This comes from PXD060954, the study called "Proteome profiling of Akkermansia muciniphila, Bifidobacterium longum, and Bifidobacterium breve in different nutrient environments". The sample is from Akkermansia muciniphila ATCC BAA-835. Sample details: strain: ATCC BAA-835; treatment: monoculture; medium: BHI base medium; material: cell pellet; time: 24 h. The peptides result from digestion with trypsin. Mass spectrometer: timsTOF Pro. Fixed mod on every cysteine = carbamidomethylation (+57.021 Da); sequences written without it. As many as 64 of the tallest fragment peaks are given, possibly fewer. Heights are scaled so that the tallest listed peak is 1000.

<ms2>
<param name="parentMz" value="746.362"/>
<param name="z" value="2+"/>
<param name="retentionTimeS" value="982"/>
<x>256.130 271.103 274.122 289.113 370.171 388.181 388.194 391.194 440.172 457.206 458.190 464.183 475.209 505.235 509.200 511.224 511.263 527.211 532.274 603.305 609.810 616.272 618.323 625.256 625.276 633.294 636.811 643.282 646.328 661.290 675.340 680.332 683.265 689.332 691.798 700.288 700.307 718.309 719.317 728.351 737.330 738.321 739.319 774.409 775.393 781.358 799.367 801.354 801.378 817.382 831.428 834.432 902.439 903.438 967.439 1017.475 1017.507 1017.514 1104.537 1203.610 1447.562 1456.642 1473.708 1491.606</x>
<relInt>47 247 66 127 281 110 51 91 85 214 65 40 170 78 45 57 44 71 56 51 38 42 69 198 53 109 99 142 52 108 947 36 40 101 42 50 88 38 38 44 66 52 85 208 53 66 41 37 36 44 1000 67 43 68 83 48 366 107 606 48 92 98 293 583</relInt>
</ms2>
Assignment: NSSVSWGVGLNTDR, 0.99
Modifications: none
Elemental formula: C62H98N20O23
Theoretical neutral mass: 1490.7114 Da
Matched intensity: 61%
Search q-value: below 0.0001
Taxon: Akkermansia muciniphila
Precursor neutral mass: 1490.709 Da
Residues whose order the peaks leave open: T12-R14
Peak annotations: 271.103 = b3-H2O, 289.113 = b3, 370.171 = b4-H2O, 388.181 = b4, 391.194 = y3, 457.206 = b5-H2O, 458.190 = b5-NH3, 475.209 = b5, 505.235 = y4, 618.323 = y5, 633.294 = a6, 636.811 = y12-H2O²⁺, 643.282 = b6-H2O, 661.290 = b6, 675.340 = y6, 680.332 = y13-H2O²⁺, 689.332 = y13²⁺, 700.307 = b7-H2O, 718.309 = b7, 774.409 = y7, 799.367 = b8-H2O, 817.382 = b8, 831.428 = y8, 1017.514 = y9, 1104.537 = y10, 1203.610 = y11